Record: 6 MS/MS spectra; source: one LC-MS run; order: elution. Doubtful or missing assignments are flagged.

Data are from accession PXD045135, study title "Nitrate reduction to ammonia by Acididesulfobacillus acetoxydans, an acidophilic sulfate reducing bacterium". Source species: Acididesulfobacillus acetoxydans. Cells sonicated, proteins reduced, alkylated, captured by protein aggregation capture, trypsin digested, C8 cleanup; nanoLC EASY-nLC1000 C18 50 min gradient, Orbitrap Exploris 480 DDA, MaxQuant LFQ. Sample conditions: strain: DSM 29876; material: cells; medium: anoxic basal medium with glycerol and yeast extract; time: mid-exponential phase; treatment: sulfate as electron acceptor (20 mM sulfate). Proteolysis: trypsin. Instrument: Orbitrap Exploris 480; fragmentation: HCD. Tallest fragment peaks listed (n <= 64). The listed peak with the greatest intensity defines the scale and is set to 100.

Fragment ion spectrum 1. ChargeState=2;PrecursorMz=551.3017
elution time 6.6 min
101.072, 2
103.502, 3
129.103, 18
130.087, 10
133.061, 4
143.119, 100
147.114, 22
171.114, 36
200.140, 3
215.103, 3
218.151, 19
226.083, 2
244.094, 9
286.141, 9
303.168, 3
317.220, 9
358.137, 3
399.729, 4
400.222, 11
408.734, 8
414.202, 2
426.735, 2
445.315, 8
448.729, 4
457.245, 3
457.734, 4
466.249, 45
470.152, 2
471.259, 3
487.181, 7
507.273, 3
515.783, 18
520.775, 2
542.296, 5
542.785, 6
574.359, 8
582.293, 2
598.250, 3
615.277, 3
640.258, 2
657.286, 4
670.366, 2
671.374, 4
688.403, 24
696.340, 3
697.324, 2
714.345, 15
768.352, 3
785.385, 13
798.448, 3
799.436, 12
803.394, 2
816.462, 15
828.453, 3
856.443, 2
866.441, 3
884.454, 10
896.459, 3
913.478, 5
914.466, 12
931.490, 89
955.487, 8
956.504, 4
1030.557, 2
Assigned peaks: 147.114: y(1), 218.151: y(2), 317.220: y(3), 445.315: y(4), 574.359: y(5), 688.403: y(6), 816.462: y(7), 408.734: y(7)++, 931.490: y(8), 466.249: y(8)++, 1030.557: y(9), 515.783: y(9)++, 171.114: b(2), 286.141: b(3), 414.202: b(4), 657.286: b(6), 785.385: b(7), 884.454: b(8), 955.487: b(9), 129.103: y(1)-H2O, 130.087: y(1)-NH3, 200.140: y(2)-H2O, 671.374: y(6)-NH3, 798.448: y(7)-H2O, 799.436: y(7)-NH3, 399.729: y(7)-H2O++, 400.222: y(7)-NH3++, 913.478: y(8)-H2O, 914.466: y(8)-NH3, 457.245: y(8)-H2O++, 457.734: y(8)-NH3++, 507.273: y(9)-NH3++, 640.258: b(6)-NH3, 768.352: b(7)-NH3, 866.441: b(8)-H2O, 143.119: a(2), 542.296: p-H2O++, 542.785: p-NH3++, 215.103: int VD, 244.094: int DQ, 358.137: int DQN, 471.259: int NEKV, 487.181: int DQNE, 101.072: imm. Q
ID: AVDQNEKVAK
ID confidence: 99%
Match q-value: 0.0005

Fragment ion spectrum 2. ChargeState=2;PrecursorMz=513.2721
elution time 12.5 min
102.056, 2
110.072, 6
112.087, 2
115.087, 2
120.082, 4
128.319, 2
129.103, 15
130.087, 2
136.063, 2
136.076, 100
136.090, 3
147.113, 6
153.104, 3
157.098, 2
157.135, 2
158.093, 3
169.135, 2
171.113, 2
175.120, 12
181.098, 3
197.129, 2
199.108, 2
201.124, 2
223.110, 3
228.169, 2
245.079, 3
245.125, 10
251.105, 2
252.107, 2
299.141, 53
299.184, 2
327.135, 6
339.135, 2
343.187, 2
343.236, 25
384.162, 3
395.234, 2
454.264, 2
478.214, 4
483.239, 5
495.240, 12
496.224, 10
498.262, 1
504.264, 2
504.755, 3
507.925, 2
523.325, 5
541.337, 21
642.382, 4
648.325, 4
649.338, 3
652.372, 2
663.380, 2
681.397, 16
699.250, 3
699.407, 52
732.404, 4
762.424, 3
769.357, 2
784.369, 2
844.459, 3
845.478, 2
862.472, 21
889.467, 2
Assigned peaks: 147.113: y(1), 343.236: y(3), 541.337: y(5), 642.382: y(6), 699.407: y(7), 862.472: y(8), 327.135: b(2), 129.103: y(1)-H2O, 130.087: y(1)-NH3, 523.325: y(5)-H2O, 681.397: y(7)-H2O, 844.459: y(8)-H2O, 299.141: a(2), 504.264: p-H2O++, 504.755: p-NH3++, 169.135: int PV-CO, 171.113: int TP-CO, 181.098: int TP-H2O, 197.129: int PV, 199.108: int TP, 395.234: int PTPV, 136.076: imm. Y
ID: YYGTPTPVK
ID confidence: 99%
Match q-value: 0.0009

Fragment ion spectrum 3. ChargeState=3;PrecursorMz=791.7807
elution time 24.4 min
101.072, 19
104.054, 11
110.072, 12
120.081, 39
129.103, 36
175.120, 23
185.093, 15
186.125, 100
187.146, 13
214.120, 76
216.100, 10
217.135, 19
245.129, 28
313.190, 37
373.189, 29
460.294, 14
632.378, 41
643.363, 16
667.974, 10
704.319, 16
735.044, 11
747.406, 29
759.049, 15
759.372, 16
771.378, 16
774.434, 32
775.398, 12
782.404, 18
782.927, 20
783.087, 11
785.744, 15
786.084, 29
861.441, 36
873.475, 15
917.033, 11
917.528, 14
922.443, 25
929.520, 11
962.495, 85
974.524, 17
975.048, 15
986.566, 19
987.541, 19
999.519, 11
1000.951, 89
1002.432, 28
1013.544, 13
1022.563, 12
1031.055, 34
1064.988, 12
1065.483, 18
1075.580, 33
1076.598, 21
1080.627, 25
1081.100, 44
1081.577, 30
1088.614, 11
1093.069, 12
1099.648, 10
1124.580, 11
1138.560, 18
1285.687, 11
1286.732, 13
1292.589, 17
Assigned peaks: -
ID: not identified

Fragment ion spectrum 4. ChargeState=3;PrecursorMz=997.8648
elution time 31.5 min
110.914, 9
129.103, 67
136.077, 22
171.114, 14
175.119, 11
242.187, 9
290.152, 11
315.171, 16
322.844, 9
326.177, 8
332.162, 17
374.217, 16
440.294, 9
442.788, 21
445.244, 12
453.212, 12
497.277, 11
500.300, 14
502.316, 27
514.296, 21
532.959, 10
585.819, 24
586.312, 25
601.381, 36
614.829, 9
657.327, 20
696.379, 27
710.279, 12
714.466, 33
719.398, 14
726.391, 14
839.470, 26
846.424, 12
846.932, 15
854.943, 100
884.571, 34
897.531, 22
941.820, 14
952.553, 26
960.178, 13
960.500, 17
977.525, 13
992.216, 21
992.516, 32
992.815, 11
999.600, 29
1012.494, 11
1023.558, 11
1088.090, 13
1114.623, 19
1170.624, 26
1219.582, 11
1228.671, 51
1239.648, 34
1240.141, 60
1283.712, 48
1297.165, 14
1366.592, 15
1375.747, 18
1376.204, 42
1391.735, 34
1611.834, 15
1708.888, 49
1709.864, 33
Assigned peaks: 175.119: y(1), 374.217: y(3), 502.316: y(4), 601.381: y(5), 714.466: y(6), 884.571: y(8), 442.788: y(8)++, 999.600: y(9), 500.300: y(9)++, 1114.623: y(10), 1228.671: y(11), 614.829: y(11)++, 1391.735: y(12), 696.379: y(12)++, 1611.834: y(14), 1708.888: y(15), 854.943: y(15)++, 1239.648: y(21)++, 242.187: b(2), 514.296: b(5), 726.391: b(7), 839.470: b(8), 952.553: b(9), 1170.624: b(10), 585.819: b(10)++, 1283.712: b(11), 719.398: b(13)++, 846.424: y(15)-NH3++, 497.277: b(5)-NH3, 171.114: int GL, 332.162: int IW[+31.9898], 445.244: int LIW[+31.9898], 657.327: int PDLIW[+31.9898], 710.279: int PGYYND, 136.077: imm. Y, 846.932: y(15)-NH3++ 13C, 1240.141: y(21)++ 13C
ID: IKGTNPDLIW[+31.9898]LPGYYNDDGLIVKQAR
ID confidence: 90%
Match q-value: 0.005

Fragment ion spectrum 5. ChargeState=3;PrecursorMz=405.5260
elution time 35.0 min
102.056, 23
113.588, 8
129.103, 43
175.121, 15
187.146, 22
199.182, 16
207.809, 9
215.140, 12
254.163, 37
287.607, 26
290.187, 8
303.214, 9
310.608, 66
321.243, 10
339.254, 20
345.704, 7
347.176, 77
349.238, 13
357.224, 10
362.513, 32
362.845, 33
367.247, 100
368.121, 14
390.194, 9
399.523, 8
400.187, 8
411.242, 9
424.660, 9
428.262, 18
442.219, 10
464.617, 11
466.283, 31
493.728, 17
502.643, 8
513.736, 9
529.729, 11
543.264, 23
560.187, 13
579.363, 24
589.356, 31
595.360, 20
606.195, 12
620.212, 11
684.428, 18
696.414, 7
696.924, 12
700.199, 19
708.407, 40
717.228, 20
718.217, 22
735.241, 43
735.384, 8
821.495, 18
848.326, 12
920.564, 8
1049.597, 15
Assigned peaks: -
ID: unassigned

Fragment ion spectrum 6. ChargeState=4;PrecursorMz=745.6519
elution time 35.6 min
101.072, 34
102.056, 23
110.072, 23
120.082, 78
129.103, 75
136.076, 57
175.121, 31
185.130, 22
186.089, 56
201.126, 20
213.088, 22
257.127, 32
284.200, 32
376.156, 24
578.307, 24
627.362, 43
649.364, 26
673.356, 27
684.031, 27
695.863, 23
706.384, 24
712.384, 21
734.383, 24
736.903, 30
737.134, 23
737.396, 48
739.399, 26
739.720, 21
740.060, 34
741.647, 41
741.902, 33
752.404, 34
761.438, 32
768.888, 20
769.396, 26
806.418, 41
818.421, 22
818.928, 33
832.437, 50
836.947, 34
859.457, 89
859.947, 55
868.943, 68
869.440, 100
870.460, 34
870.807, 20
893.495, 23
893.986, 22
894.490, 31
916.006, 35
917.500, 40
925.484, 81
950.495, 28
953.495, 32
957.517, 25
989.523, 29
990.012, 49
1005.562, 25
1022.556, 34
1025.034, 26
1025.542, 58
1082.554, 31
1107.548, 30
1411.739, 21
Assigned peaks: 859.947: y(15)++, 737.396: b(7), 695.863: b(13)++, 752.404: b(14)++, 859.457: b(16)++, 916.006: b(17)++, 129.103: y(1)-H2O, 201.126: y(2)-NH3, 957.517: y(9)-CH4SO, 101.072: imm. Q, 102.056: imm. E, 110.072: imm. H, 120.082: imm. F
ID: GTTLIHNAAREPEIVDLQNFLN[-17.0265]KM[+15.9949]GAK
ID confidence: 15%
Other possibilities: GTTLIHNAAREPEIVDLQN[-17.0265]FLNKM[+15.9949]GAK - 15%; GTTLIHNAAREPEIVDLQ[-17.0265]NFLNKM[+15.9949]GAK - 5%
The site of the modification is ambiguous.